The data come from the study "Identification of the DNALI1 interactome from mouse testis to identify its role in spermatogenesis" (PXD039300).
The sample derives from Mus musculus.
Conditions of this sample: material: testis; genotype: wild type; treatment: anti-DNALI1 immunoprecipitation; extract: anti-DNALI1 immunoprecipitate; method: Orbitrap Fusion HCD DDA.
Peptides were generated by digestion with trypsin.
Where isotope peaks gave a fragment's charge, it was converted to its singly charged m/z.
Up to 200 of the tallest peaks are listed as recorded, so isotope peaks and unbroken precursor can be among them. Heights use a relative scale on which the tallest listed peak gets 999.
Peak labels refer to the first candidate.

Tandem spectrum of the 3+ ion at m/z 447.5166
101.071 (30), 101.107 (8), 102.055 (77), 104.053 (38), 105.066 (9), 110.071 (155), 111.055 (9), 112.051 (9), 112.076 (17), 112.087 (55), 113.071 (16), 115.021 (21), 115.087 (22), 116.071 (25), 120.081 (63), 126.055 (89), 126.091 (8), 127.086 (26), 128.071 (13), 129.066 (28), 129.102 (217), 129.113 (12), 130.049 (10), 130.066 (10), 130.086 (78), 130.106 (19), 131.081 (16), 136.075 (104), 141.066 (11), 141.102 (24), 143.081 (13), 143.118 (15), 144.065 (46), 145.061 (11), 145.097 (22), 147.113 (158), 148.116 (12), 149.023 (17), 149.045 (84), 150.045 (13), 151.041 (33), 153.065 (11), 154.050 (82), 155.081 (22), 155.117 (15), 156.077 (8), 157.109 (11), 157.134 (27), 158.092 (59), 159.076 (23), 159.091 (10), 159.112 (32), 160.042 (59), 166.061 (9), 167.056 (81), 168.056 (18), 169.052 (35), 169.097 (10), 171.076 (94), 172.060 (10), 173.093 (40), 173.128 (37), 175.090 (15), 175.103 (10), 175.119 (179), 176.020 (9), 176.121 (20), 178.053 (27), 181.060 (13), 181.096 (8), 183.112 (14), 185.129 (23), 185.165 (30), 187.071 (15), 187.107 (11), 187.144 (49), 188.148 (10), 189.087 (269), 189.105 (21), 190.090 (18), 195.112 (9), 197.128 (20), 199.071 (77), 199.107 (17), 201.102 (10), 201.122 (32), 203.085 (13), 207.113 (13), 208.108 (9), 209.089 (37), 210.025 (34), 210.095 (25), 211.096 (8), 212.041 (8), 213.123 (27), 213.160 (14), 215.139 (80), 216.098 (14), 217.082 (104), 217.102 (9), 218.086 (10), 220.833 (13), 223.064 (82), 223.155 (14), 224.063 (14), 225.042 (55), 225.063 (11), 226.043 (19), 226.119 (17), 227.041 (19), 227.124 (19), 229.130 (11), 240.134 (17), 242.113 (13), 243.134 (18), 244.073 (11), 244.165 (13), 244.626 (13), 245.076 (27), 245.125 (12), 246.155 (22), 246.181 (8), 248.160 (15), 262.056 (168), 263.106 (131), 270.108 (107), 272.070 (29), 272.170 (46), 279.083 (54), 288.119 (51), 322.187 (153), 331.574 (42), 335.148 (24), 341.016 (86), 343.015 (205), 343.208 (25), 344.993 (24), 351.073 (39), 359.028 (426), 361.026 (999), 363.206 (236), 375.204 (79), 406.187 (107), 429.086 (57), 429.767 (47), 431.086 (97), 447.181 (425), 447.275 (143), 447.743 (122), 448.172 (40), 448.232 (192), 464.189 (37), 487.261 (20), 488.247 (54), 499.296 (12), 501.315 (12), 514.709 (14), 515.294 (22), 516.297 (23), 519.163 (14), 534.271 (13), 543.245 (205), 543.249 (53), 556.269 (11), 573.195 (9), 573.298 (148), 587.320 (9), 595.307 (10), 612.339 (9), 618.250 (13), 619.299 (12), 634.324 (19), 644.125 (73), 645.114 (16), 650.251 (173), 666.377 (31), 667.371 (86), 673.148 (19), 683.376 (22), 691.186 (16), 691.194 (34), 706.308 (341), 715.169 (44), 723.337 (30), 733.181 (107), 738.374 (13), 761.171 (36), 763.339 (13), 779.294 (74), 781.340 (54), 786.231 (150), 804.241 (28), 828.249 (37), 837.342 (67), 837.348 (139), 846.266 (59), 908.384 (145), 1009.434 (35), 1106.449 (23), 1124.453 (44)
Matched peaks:
* 706.308 = y5
* 189.087 = a2
* 175.119 = y1
* 110.071 = imm. H
* 908.384 = y7
* 837.348 = y6
* 270.108 = internal DTA-H2O
* 406.187 = y3
* 217.082 = b2
* 136.075 = imm. Y
* 199.071 = b2-H2O
* 102.055 = imm. E
* 158.092 = y1-NH3
* 112.087 = imm. R-NH3
* 288.119 = internal DTA
* 1124.453 = y9
* 104.053 = imm. M
* 1009.434 = y8
* 1106.449 = y9-H2O
* 246.155 = y2
* 176.121 = y1 13C
* 190.090 = a2 13C
* 618.250 = y10-H2O++
* 129.113 = imm. R
* 157.109 = y1-H2O
* 229.130 = y2-NH3
* 218.086 = b2 13C
Rank 1: SEDTAMHYC(cam)AR - 0.95
Molecular formula: C53H81N17O20S2
Backbone bonds with an ion: 8 of 10
Protein: IgM heavy chain variable region (K7TH31)
Location: 80-90
Organism: Mus musculus
Precursor neutral mass: 1339.528 Da
Order taken from the database: S1-E2, H7-Y8